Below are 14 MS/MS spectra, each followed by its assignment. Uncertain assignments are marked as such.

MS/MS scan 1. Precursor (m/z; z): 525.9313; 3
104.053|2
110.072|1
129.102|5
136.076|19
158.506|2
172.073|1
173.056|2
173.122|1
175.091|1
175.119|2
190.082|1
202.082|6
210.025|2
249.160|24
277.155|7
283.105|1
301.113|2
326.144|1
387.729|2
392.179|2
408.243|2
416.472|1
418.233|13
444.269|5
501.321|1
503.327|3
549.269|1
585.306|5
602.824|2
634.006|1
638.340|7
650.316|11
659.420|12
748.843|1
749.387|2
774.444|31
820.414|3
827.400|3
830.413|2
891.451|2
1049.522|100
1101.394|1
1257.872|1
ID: N[+0.9840]GQAANKAAVTMPSSK, 95%
Fragment ions: 104.053 imm(M); 129.102 y1-H2O; 173.056 b2; 283.105 b3-H2O; 301.113 b3; 418.233 y4; 549.269 y5; 602.824 y12^2; 638.340 y13^2; 650.316 y6; 749.387 y7; 820.414 y8; 827.400 b9; 891.451 y9

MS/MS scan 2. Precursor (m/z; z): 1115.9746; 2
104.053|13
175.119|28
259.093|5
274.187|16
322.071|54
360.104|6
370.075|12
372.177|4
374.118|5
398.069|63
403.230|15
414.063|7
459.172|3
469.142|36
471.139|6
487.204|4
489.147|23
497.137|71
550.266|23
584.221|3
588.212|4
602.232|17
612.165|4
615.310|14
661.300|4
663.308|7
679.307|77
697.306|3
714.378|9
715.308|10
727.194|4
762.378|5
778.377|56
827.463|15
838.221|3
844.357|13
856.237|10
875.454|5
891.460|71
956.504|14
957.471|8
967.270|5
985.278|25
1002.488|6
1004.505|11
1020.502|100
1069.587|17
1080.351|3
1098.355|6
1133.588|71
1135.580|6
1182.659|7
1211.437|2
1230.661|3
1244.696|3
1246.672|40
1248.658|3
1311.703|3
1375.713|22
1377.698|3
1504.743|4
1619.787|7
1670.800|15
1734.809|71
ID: C[+47.9847]DMVDDEELLELVEM[+15.9949]EVR, 85% / another sequence or form, 15%
Fragment ions: 104.053 imm(M); 175.119 y1; 259.093 internal EE; 274.187 y2; 360.104 internal DDE; 370.075 a3; 372.177 internal EEL; 374.118 internal DEE; 398.069 b3; 403.230 y3; 459.172 internal VDDE; 469.142 a4; 487.204 internal DEEL; 489.147 internal DDEE; 497.137 b4; 550.266 y4; 612.165 b5; 615.310 y5-CH4SO; 661.300 y5-H2O; 679.307 y5; 714.378 y6-CH4SO; 727.194 b6; 778.377 y6; 827.463 y7-CH4SO; 838.221 b7-H2O; 856.237 b7; 891.460 y7; 956.504 y8-CH4SO; 967.270 b8-H2O; 985.278 b8; 1002.488 y8-H2O; 1020.502 y8; 1069.587 y9-CH4SO; 1080.351 b9-H2O; 1098.355 b9; 1133.588 y9; 1211.437 b10; 1246.672 y10; 1375.713 y11; 1619.787 y13; 1734.809 y14

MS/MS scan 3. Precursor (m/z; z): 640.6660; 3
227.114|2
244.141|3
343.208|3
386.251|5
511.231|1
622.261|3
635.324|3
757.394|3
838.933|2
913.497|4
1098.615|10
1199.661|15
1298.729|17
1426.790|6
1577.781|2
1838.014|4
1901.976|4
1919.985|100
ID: SRVC[+47.9847]QVTGKRPVTGNNR, 90%
Fragment ions: 227.114 b2-NH3; 244.141 b2; 343.208 b3; 622.261 b5; 757.394 y7; 838.933 y15^2; 913.497 y8; 1098.615 y10; 1199.661 y11; 1298.729 y12; 1426.790 y13; 1577.781 y14; 1919.985 precursor

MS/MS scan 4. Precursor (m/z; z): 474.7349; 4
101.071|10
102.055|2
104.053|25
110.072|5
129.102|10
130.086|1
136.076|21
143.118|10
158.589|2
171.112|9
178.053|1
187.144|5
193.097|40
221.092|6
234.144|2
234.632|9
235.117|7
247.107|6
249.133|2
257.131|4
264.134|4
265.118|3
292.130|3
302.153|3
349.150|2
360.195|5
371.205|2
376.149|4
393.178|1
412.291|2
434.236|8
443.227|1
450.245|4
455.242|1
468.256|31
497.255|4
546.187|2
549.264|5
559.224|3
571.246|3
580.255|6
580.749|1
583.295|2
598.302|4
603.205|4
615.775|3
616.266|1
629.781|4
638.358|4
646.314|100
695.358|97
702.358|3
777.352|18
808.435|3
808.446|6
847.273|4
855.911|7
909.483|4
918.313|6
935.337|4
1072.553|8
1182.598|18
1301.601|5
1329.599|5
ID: M[+15.9949]TD[-18.0106]EAGEDAKLVAVPHSK, 30% / M[+15.9949]T[-18.0106]DEAGEDAKLVAVPHSK, 20% / M[+15.9949]TDE[-18.0106]AGEDAKLVAVPHSK, 15% / M[+15.9949]TDEAGED[-18.0106]AKLVAVPHSK, 10% / another sequence or form, 25%
The fragments leave the site open.
Fragment ions (first sequence): 102.055 imm(E); 104.053 imm(M); 110.072 imm(H); 129.102 y1-H2O; 130.086 y1-NH3; 221.092 a2; 234.144 y2; 234.632 y4^2; 371.205 y3; 412.291 internal AKLV; 450.245 y4-H2O; 468.256 y4; 546.187 b5; 571.246 b11-H2O^2; 580.255 b11^2; 603.205 b6; 629.781 b12^2; 638.358 y6; 847.273 b8; 918.313 b9; 1301.601 a13; 1329.599 b13

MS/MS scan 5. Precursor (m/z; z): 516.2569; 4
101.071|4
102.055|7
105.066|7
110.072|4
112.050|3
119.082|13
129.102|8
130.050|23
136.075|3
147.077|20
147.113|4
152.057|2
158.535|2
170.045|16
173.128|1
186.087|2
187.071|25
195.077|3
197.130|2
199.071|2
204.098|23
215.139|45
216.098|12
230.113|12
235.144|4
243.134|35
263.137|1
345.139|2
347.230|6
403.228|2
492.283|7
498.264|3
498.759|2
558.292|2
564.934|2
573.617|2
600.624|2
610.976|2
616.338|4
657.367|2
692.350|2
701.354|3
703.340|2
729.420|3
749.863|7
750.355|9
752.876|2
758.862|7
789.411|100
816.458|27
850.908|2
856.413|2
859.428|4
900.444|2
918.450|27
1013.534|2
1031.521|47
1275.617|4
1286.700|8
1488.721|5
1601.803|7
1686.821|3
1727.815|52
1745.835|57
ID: TQDATHGNSLSHRVPGSIGQ, 90%
Fragment ions: 101.071 imm(Q); 110.072 imm(H); 130.050 y1-NH3; 147.077 y1; 186.087 y2-H2O; 187.071 y2-NH3; 204.098 y2; 230.113 b2; 345.139 b3; 558.292 y6; 657.367 y7; 703.340 b13^2; 752.876 b14^2; 859.428 y17^2; 1601.803 b15; 1727.815 b17-H2O; 1745.835 b17

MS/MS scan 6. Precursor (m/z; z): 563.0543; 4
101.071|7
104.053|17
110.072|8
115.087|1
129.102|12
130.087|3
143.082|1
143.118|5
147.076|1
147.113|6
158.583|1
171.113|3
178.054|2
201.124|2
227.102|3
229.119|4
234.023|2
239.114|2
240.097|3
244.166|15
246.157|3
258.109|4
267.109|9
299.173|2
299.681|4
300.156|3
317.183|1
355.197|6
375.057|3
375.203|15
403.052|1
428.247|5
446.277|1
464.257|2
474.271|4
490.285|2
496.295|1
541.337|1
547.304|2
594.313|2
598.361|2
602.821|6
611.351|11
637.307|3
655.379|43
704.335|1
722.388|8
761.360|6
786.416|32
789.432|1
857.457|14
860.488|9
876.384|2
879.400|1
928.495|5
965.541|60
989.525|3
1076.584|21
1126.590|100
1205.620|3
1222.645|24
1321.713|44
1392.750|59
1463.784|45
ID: KGEILGGMAAVEQPEKPAAQPK, 99%
Fragment ions: 101.071 imm(Q); 104.053 imm(M); 115.087 internal AA-CO; 129.102 y1-H2O; 130.087 y1-NH3; 143.082 internal AA; 143.118 internal LG-CO; 147.113 y1; 171.113 internal LG; 201.124 internal VE-CO; 227.102 internal PE; 229.119 internal VE; 240.097 internal EQ-H2O; 244.166 y2; 258.109 internal EQ; 299.681 b6^2; 300.156 internal GEI; 355.197 y3-NH3; 428.247 b4; 474.271 y9-H2O^2; 541.337 b5; 547.304 y10^2; 598.361 b6; 602.821 y11-H2O^2; 611.351 y6; 655.379 b7; 786.416 b8; 857.457 b9; 928.495 b10; 965.541 y9; 1076.584 y10-NH3; 1205.620 y11-NH3; 1222.645 y11; 1321.713 y12; 1392.750 y13; 1463.784 y14

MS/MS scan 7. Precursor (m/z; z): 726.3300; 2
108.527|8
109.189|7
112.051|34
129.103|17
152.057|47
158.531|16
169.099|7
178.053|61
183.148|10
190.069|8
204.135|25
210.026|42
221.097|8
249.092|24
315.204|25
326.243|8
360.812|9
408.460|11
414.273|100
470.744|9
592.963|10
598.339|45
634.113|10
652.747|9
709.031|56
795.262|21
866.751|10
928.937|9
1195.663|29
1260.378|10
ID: M[+15.9949]TGNGNEWMPIGK as its M+1 isotope, 60% / another sequence or form, 40%
Fragment ions: 129.103 y1-H2O; 204.135 y2; 221.097 a2; 249.092 b2; 414.273 y4

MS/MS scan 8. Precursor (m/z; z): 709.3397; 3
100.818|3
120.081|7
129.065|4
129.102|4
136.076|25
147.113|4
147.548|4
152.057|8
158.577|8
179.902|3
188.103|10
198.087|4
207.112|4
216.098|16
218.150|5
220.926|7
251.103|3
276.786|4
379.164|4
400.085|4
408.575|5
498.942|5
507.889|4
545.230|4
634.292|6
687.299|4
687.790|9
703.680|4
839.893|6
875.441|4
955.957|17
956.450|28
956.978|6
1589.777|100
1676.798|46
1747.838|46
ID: NTYASPEQW[+31.9898]QEKAETLAK, 35% / another sequence or form, 65%
Fragment ions: 129.102 y1-H2O; 136.076 imm(Y); 147.113 y1; 188.103 a2; 198.087 b2-H2O; 216.098 b2; 218.150 y2; 379.164 b3; 634.292 b6; 955.957 y16^2; 956.450 y16^2 iso1; 1589.777 y13; 1676.798 y14; 1747.838 y15

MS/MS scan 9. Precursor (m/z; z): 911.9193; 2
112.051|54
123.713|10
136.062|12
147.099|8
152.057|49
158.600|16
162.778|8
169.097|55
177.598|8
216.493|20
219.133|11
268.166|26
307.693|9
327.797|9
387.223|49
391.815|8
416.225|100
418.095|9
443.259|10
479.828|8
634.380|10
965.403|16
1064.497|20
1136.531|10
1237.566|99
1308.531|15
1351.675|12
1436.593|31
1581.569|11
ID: YMHLFSGEVEDQPAVT, 90%
Fragment ions: 219.133 y2; 387.223 y4; 965.403 b8; 1064.497 b9; 1308.531 b11; 1436.593 b12

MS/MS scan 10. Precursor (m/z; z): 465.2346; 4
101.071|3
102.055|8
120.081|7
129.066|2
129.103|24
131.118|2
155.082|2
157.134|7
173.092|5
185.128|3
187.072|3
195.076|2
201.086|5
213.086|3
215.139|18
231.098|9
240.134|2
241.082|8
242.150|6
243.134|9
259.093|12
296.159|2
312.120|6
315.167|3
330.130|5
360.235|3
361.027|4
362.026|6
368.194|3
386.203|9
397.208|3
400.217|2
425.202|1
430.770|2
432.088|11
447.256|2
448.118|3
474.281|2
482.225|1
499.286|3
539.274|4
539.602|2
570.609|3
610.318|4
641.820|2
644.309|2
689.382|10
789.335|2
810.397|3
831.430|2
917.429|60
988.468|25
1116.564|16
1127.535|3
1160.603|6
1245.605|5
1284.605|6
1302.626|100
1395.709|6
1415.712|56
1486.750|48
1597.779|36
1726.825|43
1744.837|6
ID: no peptide assigned

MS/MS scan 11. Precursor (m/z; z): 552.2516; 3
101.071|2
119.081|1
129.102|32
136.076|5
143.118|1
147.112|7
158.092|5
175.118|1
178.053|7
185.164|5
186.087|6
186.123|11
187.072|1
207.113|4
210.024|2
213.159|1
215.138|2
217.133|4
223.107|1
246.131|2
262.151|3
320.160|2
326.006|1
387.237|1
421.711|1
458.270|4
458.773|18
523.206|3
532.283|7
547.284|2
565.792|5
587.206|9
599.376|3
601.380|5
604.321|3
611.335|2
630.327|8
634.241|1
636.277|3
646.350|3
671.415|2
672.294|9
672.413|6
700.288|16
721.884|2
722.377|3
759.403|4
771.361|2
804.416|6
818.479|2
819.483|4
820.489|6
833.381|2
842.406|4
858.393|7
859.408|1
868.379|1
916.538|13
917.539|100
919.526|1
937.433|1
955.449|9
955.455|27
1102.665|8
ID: MGHGM[+15.9949]GIPSC[+57.0215]SIYTK, 60% / M[+15.9949]GHGMGIPSC[+57.0215]SIYTK, 25%
The fragments leave the site open.
Fragment ions (first sequence): 129.102 y1-H2O; 136.076 imm(Y); 147.112 y1; 523.206 b6-CH4SO; 587.206 b6; 611.335 y5; 672.294 a7; 700.288 b7; 771.361 y6; 858.393 y7; 937.433 y8-H2O; 955.455 y8

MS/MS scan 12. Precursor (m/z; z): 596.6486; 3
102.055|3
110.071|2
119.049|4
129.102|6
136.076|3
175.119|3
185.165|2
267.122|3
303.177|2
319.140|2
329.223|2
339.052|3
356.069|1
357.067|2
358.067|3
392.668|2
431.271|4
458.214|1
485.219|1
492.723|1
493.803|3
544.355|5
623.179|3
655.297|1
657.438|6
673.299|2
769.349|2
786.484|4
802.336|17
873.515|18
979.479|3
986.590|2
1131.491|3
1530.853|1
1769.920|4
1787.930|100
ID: M[+15.9949]QLNST[-18.0106]EISELIKQR, 35% / M[+15.9949]QLNS[-18.0106]TEISELIKQR, 30% / M[+15.9949]QLNSTE[-18.0106]ISELIKQR, 20% / another sequence or form, 15%
The fragments leave the site open.
Fragment ions (first sequence): 102.055 imm(E); 175.119 y1; 303.177 y2; 329.223 y5^2; 431.271 y3; 485.219 b4-H2O; 493.803 y8^2; 544.355 y4; 657.438 y5; 673.299 b6; 786.484 y6; 802.336 b7; 873.515 y7; 986.590 y8; 1131.491 b10; 1787.930 precursor

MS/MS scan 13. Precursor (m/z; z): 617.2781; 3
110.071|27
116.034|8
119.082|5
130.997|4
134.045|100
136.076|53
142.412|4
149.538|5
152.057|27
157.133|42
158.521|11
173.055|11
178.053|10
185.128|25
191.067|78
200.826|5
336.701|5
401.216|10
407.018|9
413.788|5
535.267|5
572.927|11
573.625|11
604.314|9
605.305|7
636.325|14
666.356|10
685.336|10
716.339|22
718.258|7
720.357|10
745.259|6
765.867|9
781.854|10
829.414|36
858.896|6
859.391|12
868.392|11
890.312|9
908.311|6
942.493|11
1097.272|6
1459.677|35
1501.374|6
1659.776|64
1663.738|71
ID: LTNHSLYLYGHC[+57.0215]AEGD, 99%
Fragment ions: 110.071 imm(H); 116.034 y1-H2O; 134.045 y1; 136.076 imm(Y); 173.055 y2-H2O; 191.067 y2; 535.267 b5-H2O; 666.356 b6; 745.259 y7; 765.867 b13^2; 829.414 b7; 858.896 b15^2; 890.312 y8-H2O; 908.311 y8; 942.493 b8; 1459.677 b12; 1659.776 b14

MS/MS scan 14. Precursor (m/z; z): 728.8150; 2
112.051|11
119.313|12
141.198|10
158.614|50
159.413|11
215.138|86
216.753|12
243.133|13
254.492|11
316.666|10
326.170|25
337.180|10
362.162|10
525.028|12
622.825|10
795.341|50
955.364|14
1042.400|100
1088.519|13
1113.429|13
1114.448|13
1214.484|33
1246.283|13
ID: EITASC[+57.0215]SC[+57.0215]GNVMK, 90%
Fragment ions: 215.138 a2; 243.133 b2; 326.170 b3-H2O; 795.341 y7; 955.364 y8; 1042.400 y9; 1113.429 y10; 1214.484 y11

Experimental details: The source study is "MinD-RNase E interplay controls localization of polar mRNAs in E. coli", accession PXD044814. Source species: Escherichia coli. The study asks which proteins localize E. coli mRNAs to the cell poles. Polar transcripts tagged with MS2 binding sites, or an untagged binding-site control, were expressed in a minicell-producing strain. Proteins bound to MS2-GFP were pulled down from purified minicells with anti-GFP and identified by LC-MS/MS. The proteins had been digested by trypsin. Instrument: Q Exactive Plus. The peak lists were processed by MaxQuant, which moves fragments of known charge to their 1+ m/z.